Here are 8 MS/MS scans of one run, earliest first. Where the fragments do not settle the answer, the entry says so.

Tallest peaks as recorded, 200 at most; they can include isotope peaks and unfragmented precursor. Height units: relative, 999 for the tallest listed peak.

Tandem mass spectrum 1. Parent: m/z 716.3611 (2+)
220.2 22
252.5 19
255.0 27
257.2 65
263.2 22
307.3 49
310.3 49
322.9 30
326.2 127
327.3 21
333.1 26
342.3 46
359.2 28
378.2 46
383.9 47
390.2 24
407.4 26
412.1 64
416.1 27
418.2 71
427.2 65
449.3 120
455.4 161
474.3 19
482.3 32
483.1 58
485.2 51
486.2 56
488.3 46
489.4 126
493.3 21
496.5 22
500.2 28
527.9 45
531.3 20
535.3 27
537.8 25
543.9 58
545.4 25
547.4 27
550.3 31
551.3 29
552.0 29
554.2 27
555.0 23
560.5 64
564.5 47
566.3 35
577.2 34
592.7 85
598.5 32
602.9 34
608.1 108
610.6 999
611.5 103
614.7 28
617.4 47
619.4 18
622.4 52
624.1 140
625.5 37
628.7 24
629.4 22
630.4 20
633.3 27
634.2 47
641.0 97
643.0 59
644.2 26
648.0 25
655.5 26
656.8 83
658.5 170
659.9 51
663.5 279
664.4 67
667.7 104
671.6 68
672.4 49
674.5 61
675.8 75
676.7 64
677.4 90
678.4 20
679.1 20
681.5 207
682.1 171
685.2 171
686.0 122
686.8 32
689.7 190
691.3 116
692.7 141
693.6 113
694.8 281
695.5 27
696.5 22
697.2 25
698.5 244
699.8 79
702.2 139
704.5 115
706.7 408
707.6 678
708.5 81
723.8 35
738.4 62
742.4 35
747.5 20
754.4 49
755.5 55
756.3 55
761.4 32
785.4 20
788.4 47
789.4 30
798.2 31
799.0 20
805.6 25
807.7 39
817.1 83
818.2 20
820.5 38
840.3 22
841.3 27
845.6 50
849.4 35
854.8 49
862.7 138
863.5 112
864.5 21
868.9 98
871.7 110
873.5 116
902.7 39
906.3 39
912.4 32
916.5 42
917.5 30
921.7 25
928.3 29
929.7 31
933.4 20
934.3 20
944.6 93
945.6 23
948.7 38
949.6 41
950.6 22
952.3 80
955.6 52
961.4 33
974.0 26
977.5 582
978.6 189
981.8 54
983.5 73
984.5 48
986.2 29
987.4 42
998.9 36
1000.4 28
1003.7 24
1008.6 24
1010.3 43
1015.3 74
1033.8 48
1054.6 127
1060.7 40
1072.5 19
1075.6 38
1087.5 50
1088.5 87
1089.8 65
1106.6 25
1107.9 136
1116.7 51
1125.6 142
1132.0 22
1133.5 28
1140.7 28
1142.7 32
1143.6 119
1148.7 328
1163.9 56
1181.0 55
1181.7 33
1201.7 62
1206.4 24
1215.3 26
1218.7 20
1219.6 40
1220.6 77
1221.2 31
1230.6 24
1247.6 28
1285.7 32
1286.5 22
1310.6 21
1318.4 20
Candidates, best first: {"VLLEN(+0.98)GQLDAAC(+57.02)K": "95%"}
Explained peaks: 378.2 y3, 449.3 y4, 677.4 y6, 977.5 y9, 489.4 y9^2, 1106.6 y10, 1219.6 y11, 610.6 y11^2, 326.2 b3, 455.4 b4, 755.5 b7, 983.5 b9, 1054.6 b10, 1125.6 b11, 1285.7 b12, 1088.5 y10-H2O, 738.4 b7-NH3, 707.6 p-H2O^2, 678.4 y6+i, 978.6 y9+i, 984.5 b9+i

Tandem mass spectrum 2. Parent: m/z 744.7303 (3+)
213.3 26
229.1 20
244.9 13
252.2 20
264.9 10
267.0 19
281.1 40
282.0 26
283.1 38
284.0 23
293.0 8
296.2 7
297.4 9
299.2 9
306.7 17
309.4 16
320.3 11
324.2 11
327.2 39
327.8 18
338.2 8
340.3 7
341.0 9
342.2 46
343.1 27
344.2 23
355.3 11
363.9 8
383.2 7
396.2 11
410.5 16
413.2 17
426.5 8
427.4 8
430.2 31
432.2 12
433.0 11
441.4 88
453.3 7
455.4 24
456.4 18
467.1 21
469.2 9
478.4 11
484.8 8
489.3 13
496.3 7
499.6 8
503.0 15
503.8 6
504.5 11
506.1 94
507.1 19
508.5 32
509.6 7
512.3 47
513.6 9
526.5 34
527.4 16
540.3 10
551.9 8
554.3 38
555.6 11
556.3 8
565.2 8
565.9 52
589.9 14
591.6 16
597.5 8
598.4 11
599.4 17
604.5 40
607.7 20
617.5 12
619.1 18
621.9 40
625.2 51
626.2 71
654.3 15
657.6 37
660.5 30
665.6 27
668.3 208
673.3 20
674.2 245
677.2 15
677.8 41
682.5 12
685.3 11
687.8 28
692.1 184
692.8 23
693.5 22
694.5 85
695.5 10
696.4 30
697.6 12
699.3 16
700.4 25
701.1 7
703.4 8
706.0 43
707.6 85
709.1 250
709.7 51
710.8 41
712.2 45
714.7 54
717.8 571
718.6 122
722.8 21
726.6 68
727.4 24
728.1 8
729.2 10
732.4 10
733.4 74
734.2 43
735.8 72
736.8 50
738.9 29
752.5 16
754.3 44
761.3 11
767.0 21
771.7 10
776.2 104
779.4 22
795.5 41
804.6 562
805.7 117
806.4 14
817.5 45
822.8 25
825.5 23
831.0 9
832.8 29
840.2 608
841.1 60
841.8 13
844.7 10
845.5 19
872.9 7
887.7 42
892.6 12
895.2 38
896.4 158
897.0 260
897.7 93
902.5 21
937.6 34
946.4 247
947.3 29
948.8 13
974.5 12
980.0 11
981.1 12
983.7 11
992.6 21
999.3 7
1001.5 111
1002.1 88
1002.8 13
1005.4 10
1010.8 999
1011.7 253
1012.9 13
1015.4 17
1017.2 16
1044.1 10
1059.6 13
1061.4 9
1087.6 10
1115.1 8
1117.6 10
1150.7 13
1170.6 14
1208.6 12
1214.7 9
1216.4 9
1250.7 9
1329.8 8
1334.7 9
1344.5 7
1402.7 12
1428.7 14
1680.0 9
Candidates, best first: {"LVEVIAGYHTSQ(+0.98)ETVDTIKK": "65%"}
Explained peaks: 604.5 y5, 694.5 y12^2, 776.2 y13^2, 840.2 y15^2, 896.4 y16^2, 946.4 y17^2, 1010.8 y18^2, 674.2 y18^3, 213.3 b2, 342.2 b3, 441.4 b4, 554.3 b5, 1001.5 y18-H2O^2, 668.3 y18-H2O^3, 804.6 y7 or y14^2

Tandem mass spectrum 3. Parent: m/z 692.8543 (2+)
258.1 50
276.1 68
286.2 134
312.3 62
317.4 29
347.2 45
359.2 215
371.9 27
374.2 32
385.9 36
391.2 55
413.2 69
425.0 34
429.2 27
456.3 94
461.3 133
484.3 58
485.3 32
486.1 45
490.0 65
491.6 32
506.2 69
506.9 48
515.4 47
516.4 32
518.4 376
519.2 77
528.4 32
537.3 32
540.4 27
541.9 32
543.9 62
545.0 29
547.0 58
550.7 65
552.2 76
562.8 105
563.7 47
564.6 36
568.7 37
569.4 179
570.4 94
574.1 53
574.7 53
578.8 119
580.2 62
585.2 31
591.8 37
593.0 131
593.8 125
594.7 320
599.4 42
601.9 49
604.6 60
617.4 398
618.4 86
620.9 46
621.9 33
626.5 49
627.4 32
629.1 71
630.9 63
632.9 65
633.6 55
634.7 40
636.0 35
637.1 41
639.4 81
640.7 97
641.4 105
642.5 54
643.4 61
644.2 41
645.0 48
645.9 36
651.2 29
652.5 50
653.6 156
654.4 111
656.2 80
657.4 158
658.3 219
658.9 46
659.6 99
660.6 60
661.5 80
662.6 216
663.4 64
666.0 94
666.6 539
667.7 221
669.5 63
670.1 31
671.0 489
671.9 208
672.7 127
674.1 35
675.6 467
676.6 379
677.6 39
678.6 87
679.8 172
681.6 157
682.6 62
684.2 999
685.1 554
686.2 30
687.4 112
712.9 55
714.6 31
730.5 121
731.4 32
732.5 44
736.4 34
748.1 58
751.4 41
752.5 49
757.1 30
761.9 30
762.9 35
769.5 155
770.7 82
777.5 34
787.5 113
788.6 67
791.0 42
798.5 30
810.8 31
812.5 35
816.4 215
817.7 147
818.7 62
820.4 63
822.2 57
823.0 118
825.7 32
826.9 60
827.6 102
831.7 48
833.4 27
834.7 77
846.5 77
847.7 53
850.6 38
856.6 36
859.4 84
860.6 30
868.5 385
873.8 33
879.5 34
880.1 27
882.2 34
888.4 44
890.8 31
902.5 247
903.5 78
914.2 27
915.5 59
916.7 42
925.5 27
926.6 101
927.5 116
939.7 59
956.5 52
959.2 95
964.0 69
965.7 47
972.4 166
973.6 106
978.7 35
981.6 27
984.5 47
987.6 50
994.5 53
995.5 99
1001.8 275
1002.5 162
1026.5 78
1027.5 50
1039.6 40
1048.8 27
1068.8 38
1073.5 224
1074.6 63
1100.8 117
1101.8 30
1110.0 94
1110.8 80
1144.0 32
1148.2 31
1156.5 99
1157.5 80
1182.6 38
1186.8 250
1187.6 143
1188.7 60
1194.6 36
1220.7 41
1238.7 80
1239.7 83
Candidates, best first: {"VVLTGVYFDN(+0.98)EK": "80%"}
Explained peaks: 276.1 y2, 391.2 y3, 506.2 y4, 816.4 y6, 972.4 y8, 1073.5 y9, 312.3 b3, 413.2 b4, 569.4 b6, 732.5 b7, 879.5 b8, 994.5 b9, 684.2 p-H2O^2, 973.6 y8+i, 1074.6 y9+i

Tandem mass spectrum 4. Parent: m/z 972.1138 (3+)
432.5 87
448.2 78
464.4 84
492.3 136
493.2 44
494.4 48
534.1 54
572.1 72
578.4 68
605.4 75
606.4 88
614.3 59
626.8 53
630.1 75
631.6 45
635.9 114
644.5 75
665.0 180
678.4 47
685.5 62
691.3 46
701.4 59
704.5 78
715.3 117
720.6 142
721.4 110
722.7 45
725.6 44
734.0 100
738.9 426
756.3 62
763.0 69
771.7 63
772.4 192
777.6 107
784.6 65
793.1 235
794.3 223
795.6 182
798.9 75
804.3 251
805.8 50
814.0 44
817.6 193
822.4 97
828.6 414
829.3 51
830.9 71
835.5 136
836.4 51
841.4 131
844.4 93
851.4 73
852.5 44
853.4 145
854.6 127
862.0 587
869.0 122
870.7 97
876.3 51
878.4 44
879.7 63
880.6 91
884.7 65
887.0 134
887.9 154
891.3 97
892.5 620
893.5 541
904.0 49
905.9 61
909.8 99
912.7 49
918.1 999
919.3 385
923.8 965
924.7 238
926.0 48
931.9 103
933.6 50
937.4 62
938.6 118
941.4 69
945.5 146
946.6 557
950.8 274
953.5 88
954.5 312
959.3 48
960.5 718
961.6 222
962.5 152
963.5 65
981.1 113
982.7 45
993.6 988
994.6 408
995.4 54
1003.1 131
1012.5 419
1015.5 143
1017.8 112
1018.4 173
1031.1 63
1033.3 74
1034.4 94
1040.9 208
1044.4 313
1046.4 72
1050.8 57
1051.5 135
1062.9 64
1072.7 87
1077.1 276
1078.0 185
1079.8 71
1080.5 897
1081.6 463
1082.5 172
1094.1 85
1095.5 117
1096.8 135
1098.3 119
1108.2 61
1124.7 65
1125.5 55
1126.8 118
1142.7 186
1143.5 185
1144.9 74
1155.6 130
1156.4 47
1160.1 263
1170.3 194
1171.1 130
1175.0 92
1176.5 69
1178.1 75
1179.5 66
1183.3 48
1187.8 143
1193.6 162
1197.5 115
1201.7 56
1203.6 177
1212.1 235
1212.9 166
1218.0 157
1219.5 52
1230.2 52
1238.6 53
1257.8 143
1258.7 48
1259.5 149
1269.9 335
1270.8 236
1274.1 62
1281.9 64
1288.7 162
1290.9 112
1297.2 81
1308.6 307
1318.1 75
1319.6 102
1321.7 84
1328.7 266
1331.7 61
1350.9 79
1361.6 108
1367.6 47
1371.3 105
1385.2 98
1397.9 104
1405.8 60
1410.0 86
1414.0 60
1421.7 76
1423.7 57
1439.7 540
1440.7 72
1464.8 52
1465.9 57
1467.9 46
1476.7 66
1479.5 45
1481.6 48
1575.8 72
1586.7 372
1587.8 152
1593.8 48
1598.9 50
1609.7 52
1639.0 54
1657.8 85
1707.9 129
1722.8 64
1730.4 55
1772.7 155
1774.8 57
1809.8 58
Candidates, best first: {"KLQILEEC(+57.02)GAN(+0.98)AFMDLSTGDDIDAMR": "90%"}
Explained peaks: 492.3 y4, 605.4 y5, 835.5 y7, 892.5 y8, 993.6 y9, 1080.5 y10, 1193.6 y11, 1308.6 y12, 1439.7 y13, 720.6 y13^2, 1586.7 y14, 1657.8 y15, 887.0 y16^2, 1031.1 y19^2, 1095.5 y20^2, 1160.1 y21^2, 725.6 b6, 1142.7 b10, 1328.7 b12, 665.0 b12^2, 918.1 b16^2, 1012.5 b18^2, 1040.9 b19^2, 1098.3 b20^2, 1155.6 b21^2, 1212.1 b22^2, 1269.9 b23^2, 1003.1 b18-H2O^2, 493.2 y4+i, 836.4 y7+i, 994.6 y9+i, 1081.6 y10+i, 1440.7 y13+i, 1587.8 y14+i

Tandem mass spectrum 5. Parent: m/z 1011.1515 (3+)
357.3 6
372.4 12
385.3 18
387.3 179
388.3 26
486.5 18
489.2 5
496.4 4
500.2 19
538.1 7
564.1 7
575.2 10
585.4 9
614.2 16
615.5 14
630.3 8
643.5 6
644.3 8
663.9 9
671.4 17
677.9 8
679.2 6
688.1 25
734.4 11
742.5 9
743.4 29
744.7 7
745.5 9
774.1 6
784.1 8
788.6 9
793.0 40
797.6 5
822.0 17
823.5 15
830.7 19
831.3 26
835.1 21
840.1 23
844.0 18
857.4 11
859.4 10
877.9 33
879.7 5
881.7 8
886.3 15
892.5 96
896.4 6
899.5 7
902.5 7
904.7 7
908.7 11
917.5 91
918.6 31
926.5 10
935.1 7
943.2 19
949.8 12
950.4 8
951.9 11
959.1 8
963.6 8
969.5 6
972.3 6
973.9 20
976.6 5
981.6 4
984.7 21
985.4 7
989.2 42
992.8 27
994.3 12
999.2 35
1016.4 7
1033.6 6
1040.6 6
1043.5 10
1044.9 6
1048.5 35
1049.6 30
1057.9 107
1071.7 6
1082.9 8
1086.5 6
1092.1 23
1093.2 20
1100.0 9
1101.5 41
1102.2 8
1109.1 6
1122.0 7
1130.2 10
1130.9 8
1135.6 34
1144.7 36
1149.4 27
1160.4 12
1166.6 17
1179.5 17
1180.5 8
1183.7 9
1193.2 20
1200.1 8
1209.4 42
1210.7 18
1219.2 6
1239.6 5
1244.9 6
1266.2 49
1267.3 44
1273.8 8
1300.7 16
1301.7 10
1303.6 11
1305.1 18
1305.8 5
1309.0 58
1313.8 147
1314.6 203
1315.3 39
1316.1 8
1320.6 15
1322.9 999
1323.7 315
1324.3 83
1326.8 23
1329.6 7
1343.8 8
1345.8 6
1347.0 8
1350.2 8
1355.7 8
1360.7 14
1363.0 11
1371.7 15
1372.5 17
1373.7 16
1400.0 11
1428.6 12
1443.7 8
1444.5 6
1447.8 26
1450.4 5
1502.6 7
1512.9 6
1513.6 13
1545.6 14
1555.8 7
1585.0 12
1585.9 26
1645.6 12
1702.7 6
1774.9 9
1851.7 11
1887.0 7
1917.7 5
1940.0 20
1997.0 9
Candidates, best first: {"ADEEDDIRVETVLVTDDVVSSENIPDR picked at isotope +1": "90%"}
Explained peaks: 387.3 y3, 917.5 y8, 793.0 b14^2, 1057.9 b19^2, 1209.4 b22^2, 1266.2 b23^2, 1322.9 b24^2, 999.2 b18-H2O^2, 1048.5 b19-H2O^2, 1092.1 b20-H2O^2, 1135.6 b21-H2O^2, 1313.8 b24-H2O^2, 1314.6 b24-NH3^2, 388.3 y3+i, 918.6 y8+i

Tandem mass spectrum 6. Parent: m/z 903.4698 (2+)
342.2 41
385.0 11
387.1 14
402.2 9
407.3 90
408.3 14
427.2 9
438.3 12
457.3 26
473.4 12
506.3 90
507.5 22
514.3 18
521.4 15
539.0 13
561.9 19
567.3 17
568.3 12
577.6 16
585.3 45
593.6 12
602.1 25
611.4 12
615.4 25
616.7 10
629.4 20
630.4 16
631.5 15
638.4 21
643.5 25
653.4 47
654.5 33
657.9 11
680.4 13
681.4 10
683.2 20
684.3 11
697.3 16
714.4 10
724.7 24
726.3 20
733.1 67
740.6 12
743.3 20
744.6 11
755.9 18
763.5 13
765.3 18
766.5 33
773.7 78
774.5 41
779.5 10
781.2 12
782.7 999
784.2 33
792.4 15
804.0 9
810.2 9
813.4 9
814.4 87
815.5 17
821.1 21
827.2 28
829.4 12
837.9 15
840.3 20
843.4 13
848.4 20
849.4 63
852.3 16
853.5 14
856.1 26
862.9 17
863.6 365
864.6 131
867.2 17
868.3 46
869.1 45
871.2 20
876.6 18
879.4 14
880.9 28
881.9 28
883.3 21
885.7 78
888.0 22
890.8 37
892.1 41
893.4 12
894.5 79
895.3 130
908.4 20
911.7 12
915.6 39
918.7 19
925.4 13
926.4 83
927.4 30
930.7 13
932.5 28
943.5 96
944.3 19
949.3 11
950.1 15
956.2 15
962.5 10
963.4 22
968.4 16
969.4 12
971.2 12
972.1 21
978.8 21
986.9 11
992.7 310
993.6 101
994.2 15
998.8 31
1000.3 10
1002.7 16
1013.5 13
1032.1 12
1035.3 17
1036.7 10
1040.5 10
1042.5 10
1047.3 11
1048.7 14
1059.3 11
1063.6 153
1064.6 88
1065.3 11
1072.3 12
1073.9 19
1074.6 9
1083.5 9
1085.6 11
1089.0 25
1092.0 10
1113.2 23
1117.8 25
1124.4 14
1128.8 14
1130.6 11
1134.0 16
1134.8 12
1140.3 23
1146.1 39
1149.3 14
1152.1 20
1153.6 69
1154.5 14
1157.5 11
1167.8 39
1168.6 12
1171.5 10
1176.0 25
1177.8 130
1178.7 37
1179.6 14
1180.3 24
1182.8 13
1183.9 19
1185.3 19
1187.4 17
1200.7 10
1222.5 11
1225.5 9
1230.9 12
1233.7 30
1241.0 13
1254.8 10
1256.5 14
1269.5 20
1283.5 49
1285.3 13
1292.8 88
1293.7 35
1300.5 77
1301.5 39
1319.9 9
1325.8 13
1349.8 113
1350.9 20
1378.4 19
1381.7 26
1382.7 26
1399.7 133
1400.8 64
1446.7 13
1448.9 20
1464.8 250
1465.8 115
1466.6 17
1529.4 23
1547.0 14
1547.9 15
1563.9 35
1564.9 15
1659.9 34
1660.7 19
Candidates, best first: {"IEVN(+0.98)GDNAEPLFVFLK": "99%"}
Explained peaks: 407.3 y3, 506.3 y4, 653.4 y5, 766.5 y6, 863.6 y7, 992.7 y8, 1063.6 y9, 1177.8 y10, 1292.8 y11, 1349.8 y12, 1464.8 y13, 733.1 y13^2, 1563.9 y14, 782.7 y14^2, 342.2 b3, 457.3 b4, 629.4 b6, 814.4 b8, 943.5 b9, 1153.6 b11, 1399.7 b13, 1659.9 b15, 726.3 b7-NH3, 926.4 b9-NH3, 1381.7 b13-H2O, 894.5 p-H2O^2, 895.3 p-NH3^2, 408.3 y3+i, 507.5 y4+i, 815.5 b8+i, 864.6 y7+i, 927.4 b9-NH3+i, 944.3 b9+i, 993.6 y8+i, 1064.6 y9+i, 1154.5 b11+i, 1178.7 y10+i, 1293.7 y11+i, 1350.9 y12+i, 1400.8 b13+i, 1465.8 y13+i, 1564.9 y14+i

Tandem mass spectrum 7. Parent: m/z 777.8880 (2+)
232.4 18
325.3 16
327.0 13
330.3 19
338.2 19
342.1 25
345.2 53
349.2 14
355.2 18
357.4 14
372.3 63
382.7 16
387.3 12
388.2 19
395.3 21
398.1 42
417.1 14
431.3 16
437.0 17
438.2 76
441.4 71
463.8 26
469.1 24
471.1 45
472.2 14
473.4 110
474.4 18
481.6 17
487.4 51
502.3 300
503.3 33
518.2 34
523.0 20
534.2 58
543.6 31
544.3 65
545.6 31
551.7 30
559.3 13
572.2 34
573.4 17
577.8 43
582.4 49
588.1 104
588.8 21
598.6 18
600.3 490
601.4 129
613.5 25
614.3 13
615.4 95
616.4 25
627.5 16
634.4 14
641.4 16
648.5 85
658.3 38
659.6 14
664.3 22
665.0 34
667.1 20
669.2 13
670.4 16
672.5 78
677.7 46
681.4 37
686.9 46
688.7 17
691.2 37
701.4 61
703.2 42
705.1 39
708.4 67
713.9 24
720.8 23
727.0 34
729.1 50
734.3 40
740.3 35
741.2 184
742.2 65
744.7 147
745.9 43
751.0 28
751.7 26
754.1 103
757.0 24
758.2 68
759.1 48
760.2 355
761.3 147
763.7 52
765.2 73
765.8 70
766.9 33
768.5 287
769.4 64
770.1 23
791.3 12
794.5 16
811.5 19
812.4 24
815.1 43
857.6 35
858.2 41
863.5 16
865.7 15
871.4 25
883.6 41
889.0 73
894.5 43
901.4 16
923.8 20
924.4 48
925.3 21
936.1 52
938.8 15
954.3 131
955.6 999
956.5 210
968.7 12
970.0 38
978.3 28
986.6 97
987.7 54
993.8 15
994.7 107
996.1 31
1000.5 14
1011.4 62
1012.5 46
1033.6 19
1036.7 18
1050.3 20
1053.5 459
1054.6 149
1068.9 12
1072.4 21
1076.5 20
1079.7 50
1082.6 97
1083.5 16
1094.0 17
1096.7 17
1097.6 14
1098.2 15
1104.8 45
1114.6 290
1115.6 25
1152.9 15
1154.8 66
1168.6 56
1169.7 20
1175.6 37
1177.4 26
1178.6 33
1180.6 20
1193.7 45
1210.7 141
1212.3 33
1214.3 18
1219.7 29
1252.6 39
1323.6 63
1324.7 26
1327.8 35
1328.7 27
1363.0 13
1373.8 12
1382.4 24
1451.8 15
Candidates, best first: {"EIQ(+0.98)DIPWAVDPASI": "95%"}
Protein: Propanediol dehydratase (pduC, A0AAC9QSZ4)
Residues: 539-552
Taxon: Eubacterium limosum
Explained peaks: 502.3 y5, 601.4 y6, 955.6 y9, 372.3 b3, 487.4 b4, 600.3 b5, 883.6 b7, 1053.5 b9, 1168.6 b10, 582.4 b5-H2O, 503.3 y5+i, 956.5 y9+i, 1054.6 b9+i, 1169.7 b10+i

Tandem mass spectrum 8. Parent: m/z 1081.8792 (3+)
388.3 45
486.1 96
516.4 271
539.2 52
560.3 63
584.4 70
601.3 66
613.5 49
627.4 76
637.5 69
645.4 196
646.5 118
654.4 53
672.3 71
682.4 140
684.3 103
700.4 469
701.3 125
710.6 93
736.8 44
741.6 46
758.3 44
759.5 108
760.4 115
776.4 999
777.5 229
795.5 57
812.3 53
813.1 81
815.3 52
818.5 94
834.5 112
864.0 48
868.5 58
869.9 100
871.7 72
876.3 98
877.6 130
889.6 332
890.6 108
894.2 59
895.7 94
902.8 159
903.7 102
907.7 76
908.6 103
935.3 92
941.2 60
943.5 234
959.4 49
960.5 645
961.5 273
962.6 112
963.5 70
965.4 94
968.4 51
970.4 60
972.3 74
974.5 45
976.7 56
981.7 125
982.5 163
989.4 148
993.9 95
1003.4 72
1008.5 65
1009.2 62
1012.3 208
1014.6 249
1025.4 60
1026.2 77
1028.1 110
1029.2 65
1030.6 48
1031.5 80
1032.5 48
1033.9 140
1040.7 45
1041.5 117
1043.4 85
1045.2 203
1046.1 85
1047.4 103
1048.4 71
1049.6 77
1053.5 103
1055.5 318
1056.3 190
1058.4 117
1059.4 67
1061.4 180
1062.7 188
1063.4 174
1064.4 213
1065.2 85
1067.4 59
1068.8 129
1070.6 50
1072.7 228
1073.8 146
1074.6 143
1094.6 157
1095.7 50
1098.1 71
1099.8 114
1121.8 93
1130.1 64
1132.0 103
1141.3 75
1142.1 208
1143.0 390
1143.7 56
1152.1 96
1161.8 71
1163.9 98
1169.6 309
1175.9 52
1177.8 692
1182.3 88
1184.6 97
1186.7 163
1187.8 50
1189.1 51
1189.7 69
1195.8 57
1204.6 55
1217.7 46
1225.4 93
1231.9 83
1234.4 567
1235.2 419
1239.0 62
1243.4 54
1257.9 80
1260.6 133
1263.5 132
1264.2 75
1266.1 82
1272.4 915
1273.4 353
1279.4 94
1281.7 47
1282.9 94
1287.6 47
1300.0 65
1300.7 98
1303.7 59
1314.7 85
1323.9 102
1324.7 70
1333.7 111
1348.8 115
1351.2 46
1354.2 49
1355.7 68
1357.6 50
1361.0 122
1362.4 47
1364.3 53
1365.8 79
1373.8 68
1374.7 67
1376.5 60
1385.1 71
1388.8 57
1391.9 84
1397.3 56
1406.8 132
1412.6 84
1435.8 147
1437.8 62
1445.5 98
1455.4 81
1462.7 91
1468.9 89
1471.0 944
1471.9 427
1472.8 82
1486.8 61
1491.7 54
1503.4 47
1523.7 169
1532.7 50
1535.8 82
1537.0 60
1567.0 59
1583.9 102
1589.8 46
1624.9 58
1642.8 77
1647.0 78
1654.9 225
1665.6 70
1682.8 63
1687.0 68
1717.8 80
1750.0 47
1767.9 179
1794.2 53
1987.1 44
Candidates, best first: {"VAGEETIPAIIVEMSDQDSALIAIMENVQR picked at isotope +1": "65%", "VAGEETIPAIIVEMSDQ(+0.98)DSALIAIMENVQR": "20%"}
Either deamidation, or the instrument picked a heavier isotope.
Explained peaks (best match): 516.4 y4, 645.4 y5, 776.4 y6, 889.6 y7, 960.5 y8, 1186.7 y10, 1257.9 y11, 895.7 y16^2, 1272.4 y23^2, 700.4 b7, 868.5 b9, 981.7 b10, 1094.6 b11, 993.9 b19^2, 1142.1 b22^2, 1177.8 b23^2, 1234.4 b24^2, 1364.3 b26^2, 1471.0 b28^2, 627.4 y5-H2O, 943.5 y8-NH3, 682.4 b7-H2O, 1435.8 b14-H2O, 701.3 b7+i, 777.5 y6+i, 890.6 y7+i, 961.5 y8+i, 1095.7 b11+i, 1187.8 y10+i

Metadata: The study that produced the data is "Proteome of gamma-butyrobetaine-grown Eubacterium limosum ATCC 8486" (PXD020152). In terms of species, the sample is from Eubacterium limosum. Sample conditions: strain: ATCC 8486; genome: CP019962.1; material: cells; treatment: gamma-butyrobetaine as growth substrate; dose: 50 mM; medium: defined anaerobic low salt medium. Protein cleavage by trypsin. What were the spectra measured on? Orbitrap Fusion. Fragment m/z values are accurate only to about 0.5.